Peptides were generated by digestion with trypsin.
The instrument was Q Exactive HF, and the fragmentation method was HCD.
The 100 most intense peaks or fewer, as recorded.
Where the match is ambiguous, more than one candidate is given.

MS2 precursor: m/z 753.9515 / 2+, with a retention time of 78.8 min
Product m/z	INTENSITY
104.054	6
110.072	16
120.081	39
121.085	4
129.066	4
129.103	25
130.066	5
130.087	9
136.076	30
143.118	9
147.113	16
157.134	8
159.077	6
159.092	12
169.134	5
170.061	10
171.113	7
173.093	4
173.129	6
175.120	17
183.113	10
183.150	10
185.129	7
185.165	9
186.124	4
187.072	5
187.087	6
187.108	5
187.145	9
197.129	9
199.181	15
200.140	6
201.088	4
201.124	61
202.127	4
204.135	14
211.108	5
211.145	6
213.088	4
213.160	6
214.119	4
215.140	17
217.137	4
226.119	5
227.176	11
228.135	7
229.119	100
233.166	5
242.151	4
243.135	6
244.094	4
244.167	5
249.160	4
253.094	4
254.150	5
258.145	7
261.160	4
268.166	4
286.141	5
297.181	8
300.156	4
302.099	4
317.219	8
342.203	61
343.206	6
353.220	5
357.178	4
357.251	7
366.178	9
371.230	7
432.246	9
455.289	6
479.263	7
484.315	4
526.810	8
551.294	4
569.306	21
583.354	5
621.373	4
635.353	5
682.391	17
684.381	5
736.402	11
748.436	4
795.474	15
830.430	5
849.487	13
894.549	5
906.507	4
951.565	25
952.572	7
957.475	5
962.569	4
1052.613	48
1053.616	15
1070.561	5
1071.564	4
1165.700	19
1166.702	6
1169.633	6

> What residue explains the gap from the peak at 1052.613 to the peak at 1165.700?
Between the peaks lies a gap of 113.087, matching leucine or isoleucine (L/I), for which the residue mass is 113.084.

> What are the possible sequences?
DLLITGVILHDIGK (0.99)

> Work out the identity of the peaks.
Imm-H 110.072, y1-H2O 129.103, y1-NH3 130.087, internal IG-CO 143.118, y1 147.113, internal TG 159.077, internal IG 171.113, internal VI-CO 185.165, y2-H2O 186.124, y2-NH3 187.108, internal IT-CO 187.145, internal IT-H2O 197.129, internal LL-CO 199.181, a2 201.124, a2 isotope 202.127, y2 204.135, b2-H2O 211.108, internal VI 213.160, internal IT 215.140, internal LL 227.176, b2 229.119, internal HD 253.094, internal TGV 258.145, internal DIG 286.141, y3 317.219, b3 342.203, b3 isotope 343.206, internal LHD 366.178, internal ITGV 371.230, y4 432.246, b4 455.289, internal ILHD 479.263, y10^2 526.810, y5-H2O 551.294, y5 569.306, y11^2 583.354, y6 682.391, y7 795.474, y8 894.549, y9 951.565, y9 isotope 952.572, y10 1052.613, y10 isotope 1053.616, y11 1165.700, y11 isotope 1166.702

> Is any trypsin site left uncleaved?
The peptide contains none.

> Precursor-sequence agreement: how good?
From the calculated m/z, 753.9481, an error of +4.5 ppm follows.

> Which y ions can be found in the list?
y1, y2, y3, y4, y5, y6, y7, y8, y9, y10 and y11.

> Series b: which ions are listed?
b2, b3 and b4.